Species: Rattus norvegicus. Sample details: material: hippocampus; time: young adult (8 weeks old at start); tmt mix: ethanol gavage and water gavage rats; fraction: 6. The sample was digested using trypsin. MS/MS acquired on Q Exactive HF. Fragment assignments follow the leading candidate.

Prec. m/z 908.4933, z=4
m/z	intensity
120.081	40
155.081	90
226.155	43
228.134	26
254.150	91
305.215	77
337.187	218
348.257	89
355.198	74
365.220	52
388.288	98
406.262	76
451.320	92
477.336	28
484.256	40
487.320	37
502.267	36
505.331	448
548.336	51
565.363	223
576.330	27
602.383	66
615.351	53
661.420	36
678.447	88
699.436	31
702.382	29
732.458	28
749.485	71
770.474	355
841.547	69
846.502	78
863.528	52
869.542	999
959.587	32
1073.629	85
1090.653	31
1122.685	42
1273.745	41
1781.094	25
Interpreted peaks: none
Leading candidate: not identified